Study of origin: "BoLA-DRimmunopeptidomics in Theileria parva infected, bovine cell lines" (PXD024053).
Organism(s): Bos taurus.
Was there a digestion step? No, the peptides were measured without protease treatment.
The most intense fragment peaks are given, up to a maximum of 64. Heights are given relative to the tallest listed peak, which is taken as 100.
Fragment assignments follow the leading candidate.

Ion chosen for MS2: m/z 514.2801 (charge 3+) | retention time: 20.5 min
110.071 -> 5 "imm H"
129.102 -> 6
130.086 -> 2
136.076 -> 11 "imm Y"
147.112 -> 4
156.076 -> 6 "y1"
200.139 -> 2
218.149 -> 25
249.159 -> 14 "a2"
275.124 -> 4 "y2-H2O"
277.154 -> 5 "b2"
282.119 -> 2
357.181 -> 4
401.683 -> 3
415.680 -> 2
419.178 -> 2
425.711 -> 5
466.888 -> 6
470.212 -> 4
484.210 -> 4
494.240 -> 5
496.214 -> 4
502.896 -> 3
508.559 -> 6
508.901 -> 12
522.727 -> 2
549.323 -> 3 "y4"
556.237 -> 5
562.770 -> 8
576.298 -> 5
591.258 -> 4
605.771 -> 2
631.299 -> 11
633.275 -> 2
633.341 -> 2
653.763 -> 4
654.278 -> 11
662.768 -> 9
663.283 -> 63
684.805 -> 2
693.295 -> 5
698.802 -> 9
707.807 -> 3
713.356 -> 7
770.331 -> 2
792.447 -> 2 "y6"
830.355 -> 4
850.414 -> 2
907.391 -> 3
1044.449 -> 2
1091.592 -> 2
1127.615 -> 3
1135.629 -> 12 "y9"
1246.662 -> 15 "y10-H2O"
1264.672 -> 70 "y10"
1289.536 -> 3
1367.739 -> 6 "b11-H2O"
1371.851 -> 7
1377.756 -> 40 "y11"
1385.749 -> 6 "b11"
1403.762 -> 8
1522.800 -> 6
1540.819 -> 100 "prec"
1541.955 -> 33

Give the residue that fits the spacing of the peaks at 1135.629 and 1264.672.
Gap: 129.043 | Match: glutamate (E) | Residue mass: 129.043

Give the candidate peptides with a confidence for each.
YLESQKKDKKHH
Confidence in the match: 99%
Alternatives: none in contention

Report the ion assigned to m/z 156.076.
The ion y1 gives the peak at m/z 156.076; it corresponds to the last residue (H), charge 1+.

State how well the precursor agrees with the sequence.
Theory gives m/z 514.2792; the error is then +1.7 ppm.

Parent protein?
NADH dehydrogenase [ubiquinone] 1 beta subcomplex subunit 3 (NDUFB3, Q02365), residues 87 to 98.

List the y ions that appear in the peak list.
y1, y4, y6, y9, y10 and y11.